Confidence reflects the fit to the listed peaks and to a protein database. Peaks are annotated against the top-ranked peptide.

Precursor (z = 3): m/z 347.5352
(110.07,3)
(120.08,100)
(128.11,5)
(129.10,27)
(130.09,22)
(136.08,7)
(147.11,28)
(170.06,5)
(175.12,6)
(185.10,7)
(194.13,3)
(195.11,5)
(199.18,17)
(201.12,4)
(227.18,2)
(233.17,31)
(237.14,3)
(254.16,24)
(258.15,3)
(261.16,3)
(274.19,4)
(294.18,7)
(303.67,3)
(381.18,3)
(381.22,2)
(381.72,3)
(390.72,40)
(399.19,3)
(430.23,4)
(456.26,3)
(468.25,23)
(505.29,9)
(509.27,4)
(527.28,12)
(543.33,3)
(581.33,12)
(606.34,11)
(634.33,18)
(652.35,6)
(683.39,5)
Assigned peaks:
imm. F 120.08
y_1-H2O 129.10
y_1-NH3 130.09
y_1 147.11
int. PP 195.11
a_2 233.17
int. PR 254.16
y_2-H2O 258.15
b_2 261.16
int. PPGE 381.18
y_7-H2O++ 381.72
y_7++ 390.72
y_4 430.23
int. PRPPG 505.29
y_5-H2O 509.27
y_5 527.28
int. PRPPGE 634.33
y_6 683.39
Sequence: FLPRPPGEK, probability 99%
Formula: C49H77N13O12 | Monoisotopic mass: 1039.5815 Da | Mass error: +2.2 ppm | Matched intensity: 71% | Protein: H/ACA ribonucleoprotein complex subunit 1 (GAR1, Q9NY12) | Position in protein: 157-165 | Taxon: Homo sapiens

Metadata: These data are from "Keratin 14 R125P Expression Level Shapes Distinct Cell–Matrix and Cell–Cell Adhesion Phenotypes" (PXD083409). Sampled organism(s): Homo sapiens. Conditions of this sample: material: integrin adhesion complexes from keratinocytes; time: 72 h culture; extract: DTBP-crosslinked integrin adhesion complex isolation, in-gel trypsin digestion. Proteolysis: trypsin. The mass spectrometer was Q Exactive HF.